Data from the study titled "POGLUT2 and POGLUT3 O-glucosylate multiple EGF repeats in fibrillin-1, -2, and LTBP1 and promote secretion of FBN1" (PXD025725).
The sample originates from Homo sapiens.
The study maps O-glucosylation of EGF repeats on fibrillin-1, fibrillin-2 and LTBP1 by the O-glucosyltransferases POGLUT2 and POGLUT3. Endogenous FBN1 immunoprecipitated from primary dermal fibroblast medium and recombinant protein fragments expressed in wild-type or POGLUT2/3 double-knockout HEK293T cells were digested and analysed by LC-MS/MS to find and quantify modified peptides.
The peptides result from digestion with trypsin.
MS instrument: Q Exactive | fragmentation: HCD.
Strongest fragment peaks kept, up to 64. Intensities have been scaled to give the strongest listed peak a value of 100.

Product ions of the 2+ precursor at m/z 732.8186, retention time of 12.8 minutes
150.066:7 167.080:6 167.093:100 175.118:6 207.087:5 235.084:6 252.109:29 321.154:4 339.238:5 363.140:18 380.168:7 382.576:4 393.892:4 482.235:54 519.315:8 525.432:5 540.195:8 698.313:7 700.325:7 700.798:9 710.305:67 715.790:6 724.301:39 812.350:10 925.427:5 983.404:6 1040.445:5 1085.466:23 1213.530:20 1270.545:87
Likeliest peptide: [Carbamidomethyl]-HGQC[Carbamidomethyl]INTDGSYR
Match confidence: 55%
Close rivals: H[Carbamidomethyl]GQC[Carbamidomethyl]INTDGSYR, 35%
The doubt is over which residue is modified.
Source protein: Fibrillin-1 (FBN1, P35555)
Residues: 2139-2150
Species: Homo sapiens
Peak annotations under the best match:
150.066 7 unknown
167.080 6 unknown
167.093 100 a1
175.118 6 y1
207.087 5 unknown
235.084 6 unknown
252.109 29 b2
321.154 4 y2-NH3
339.238 5 unknown
363.140 18 b3-NH3
380.168 7 b3
382.576 4 unknown
393.892 4 unknown
482.235 54 y4
519.315 8 unknown
525.432 5 unknown
540.195 8 b4
698.313 7 y6
700.325 7 unknown
700.798 9 unknown
710.305 67 unknown
715.790 6 unknown
724.301 39 p-NH3^2+
812.350 10 y7
925.427 5 y8
983.404 6 b8
1040.445 5 unknown
1085.466 23 y9
1213.530 20 y10
1270.545 87 y11